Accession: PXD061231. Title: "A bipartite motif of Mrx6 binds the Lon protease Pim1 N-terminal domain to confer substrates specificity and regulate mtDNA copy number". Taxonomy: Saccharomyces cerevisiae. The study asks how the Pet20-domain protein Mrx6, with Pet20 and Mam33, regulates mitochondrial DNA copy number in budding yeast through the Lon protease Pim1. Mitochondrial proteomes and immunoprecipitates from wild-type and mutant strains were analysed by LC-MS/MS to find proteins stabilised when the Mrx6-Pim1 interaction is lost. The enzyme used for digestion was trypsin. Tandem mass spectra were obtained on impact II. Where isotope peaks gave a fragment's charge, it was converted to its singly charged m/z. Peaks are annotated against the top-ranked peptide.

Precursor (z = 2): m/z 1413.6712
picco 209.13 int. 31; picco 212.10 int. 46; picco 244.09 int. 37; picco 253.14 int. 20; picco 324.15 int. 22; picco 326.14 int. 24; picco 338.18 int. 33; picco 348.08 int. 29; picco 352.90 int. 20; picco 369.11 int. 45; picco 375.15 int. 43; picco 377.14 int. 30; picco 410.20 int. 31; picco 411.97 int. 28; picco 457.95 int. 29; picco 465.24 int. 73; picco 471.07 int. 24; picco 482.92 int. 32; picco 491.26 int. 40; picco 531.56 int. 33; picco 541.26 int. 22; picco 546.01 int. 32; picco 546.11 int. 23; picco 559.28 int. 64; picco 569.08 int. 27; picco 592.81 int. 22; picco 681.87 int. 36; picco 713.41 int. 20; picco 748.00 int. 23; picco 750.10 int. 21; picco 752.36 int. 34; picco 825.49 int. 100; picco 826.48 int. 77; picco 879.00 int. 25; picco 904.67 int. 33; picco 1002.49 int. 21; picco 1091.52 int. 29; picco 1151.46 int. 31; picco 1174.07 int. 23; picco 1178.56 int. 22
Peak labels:
559.28 → y5
825.49 → b7
244.09 → y2-H2O
541.26 → y5-H2O
752.36 → y7-H2O
1174.07 → b20-H2O++
410.20 → int PNPT
Leading candidate: RIAIEEIPDEELEFEENPNPTVEN
P(correct): 0.60